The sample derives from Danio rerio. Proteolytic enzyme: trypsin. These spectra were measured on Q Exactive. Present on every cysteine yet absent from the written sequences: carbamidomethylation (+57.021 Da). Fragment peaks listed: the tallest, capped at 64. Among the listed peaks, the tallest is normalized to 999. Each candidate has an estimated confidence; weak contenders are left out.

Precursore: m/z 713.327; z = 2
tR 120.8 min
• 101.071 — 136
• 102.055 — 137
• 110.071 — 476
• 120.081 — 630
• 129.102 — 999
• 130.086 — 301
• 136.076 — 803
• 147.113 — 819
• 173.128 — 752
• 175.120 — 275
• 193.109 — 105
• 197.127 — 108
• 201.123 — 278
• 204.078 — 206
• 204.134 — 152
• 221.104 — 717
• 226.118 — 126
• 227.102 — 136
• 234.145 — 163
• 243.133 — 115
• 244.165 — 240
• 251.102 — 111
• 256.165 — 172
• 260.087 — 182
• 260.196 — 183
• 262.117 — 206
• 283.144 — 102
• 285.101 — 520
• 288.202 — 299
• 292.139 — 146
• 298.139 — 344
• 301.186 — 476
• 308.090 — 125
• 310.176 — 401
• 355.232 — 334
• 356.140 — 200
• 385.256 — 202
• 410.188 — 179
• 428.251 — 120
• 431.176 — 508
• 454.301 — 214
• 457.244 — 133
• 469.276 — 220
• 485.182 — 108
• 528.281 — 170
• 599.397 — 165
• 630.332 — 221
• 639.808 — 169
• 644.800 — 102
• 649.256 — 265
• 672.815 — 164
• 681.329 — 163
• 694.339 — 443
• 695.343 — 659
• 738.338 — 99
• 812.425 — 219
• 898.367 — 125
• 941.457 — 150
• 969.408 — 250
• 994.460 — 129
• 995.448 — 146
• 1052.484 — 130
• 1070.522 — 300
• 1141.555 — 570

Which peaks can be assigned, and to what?
147.113 -> y1, 310.176 -> y2, 457.244 -> y3, 528.281 -> y4, 812.425 -> y7, 1070.522 -> y9, 1141.555 -> y10, 639.808 -> y11(2+), 285.101 -> b2, 356.140 -> b3, 485.182 -> b4, 898.367 -> b8, 969.408 -> b9, 129.102 -> y1-H2O, 130.086 -> y1-NH3, 221.104 -> b2-CH4SO, 292.139 -> b3-CH4SO, 1052.484 -> b10-CH4SO, 681.329 -> p-CH4SO(2+), 102.055 -> Imm-E, 110.071 -> Imm-H, 120.081 -> Imm-F, 136.076 -> Imm-Y

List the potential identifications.
M[Oxidation]HAEEGLNAFYK 0.99